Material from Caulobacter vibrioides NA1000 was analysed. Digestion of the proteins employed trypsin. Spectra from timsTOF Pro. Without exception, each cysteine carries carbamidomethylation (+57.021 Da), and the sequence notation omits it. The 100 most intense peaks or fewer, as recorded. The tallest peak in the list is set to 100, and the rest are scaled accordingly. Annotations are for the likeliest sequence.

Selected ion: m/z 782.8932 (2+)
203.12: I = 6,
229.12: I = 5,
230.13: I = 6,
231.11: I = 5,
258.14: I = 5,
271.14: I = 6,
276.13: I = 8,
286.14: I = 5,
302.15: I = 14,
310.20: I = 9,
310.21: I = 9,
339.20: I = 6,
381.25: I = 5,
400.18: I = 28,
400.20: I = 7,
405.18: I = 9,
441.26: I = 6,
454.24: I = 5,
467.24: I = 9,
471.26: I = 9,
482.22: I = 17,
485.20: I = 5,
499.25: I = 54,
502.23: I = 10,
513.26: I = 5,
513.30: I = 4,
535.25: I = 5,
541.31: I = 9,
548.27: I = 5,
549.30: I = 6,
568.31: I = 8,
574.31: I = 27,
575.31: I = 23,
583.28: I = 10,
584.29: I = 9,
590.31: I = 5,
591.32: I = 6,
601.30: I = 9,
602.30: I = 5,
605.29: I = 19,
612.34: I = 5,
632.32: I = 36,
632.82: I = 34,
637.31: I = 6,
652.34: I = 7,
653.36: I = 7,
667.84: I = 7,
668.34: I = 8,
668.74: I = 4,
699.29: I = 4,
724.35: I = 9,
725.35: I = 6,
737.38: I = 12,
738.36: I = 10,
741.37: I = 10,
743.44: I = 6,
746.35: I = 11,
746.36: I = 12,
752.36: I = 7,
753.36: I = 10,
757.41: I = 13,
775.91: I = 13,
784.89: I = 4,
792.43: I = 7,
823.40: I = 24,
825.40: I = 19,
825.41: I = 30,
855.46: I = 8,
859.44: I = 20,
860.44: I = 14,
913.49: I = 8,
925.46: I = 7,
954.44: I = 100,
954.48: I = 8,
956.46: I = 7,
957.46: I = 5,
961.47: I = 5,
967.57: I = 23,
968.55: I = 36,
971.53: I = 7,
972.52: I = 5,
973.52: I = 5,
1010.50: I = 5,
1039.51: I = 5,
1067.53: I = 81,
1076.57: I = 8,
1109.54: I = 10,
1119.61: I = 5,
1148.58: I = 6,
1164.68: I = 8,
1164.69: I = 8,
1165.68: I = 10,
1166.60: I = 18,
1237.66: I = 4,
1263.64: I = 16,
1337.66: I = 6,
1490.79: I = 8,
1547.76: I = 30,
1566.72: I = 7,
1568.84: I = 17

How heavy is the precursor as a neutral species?
Neutral mass = 2 × (m/z − 1.00728) = 1563.772 Da.

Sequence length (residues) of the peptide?
Residue count: 15.

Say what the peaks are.
548.27 y5, 605.29 y6, 752.36 y7, 823.40 y8, 954.44 y9, 1067.53 y10, 1166.60 y11, 1263.64 y12, 632.32 y12++, 667.84 y13++, 231.11 b2, 302.15 b3, 258.14 y2-NH3, 1148.58 y11-H2O, 203.12 a2, 276.13 internal AFG, 381.25 internal APVI, 441.26 internal PVIM, 632.82 y12++ isotope

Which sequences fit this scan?
MVAPVIMAFGSDAQK (secure)
Likely co-fragmented peptide: DLGNVIESYTEVAR (2+), giving 286.14 b3, 400.18 b4, 499.25 b5, 575.31 y5, 612.34 b6, 741.37 b7, 825.41 y7